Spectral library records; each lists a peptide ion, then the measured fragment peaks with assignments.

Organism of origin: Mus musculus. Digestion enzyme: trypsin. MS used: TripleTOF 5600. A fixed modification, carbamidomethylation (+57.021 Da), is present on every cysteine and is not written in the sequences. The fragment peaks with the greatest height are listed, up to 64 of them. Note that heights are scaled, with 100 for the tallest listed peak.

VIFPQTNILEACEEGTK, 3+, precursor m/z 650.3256
[102.053,16] E immonium,[185.168,41] a2
[213.164,27] b2,[214.170,17]
[226.122,16],[244.090,22]
[305.182,33] y3,[311.173,25]
[327.162,16],[343.110,18]
[419.130,16],[434.206,16]
[434.225,47] y4,[441.193,19]
[502.266,18],[514.315,18]
[555.301,19],[563.281,18]
[564.278,20],[570.274,21]
[603.304,25],[614.362,19]
[667.374,20] internal PQTNIL,[673.378,17]
[701.360,43],[716.415,23]
[723.297,30] y6,[723.318,20]
[724.293,34],[724.327,31]
[776.322,17] y7-H2O,[783.398,33] b7-NH3
[794.316,100],[794.348,67] y7
[800.417,16] b7,[800.445,37]
[801.417,25],[831.414,61]
[831.447,40],[831.479,31]
[896.504,20] b8-NH3,[906.368,22] y8-NH3
[913.487,22],[913.524,28] b8
[914.507,70],[914.533,39]
[923.374,95] y8,[923.404,18]
[924.352,24],[924.393,69]
[944.485,32],[944.533,39]
[1026.585,23] b9,[1027.592,32]
[1036.445,91] y9,[1036.484,18]
[1057.600,19],[1155.626,23] b10
[1155.670,16],[1300.281,25]
[1300.710,63],[1590.767,50]
[1719.778,19] y15-NH3,[1737.815,39]
Confidence: 0.99

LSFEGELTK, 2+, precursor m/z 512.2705
[102.057,3],[120.081,29] F immonium
[125.106,2],[129.101,4] y1-H2O
[130.085,3] y1-NH3,[147.113,4] y1
[155.118,2],[159.077,2] internal EG-CO
[162.090,2],[169.063,3]
[173.128,16] a2,[187.070,4] internal EG
[197.130,2] internal LT-H2O,[201.123,18] b2
[207.112,16] internal SF-CO,[215.139,3] internal LT
[230.153,4] y2-H2O,[235.109,6] internal SF
[248.161,17] y2,[249.122,14] internal FE-CO
[270.107,2],[277.117,12] internal FE
[298.104,6] internal EGE-H2O,[300.157,6] internal GEL
[316.115,6] internal EGE,[326.170,2]
[330.182,10] b3-H2O,[334.138,6] internal FEG
[346.144,3],[361.241,9] y3
[361.258,4],[364.151,3] internal SFE
[365.177,2],[383.198,2]
[401.200,3] internal GELT,[403.164,2]
[463.177,4],[472.270,2] y4-H2O
[477.236,3] b4,[490.283,3] y4
[494.219,2],[504.212,2]
[532.197,2],[547.307,51] y5
[548.334,2],[550.216,4]
[658.343,5] y6-H2O,[659.325,2] y6-NH3
[676.347,40] y6,[676.397,2]
[677.331,4],[823.416,100]
[823.419,15] y7,[823.483,3]
[824.447,5],[892.406,3]
[892.446,7] y8-H2O,[910.425,16]
[910.454,87] y8,[920.414,4]
[920.452,5],[1005.528,9]
[1023.373,2],[1023.538,73] p
Confidence: 0.99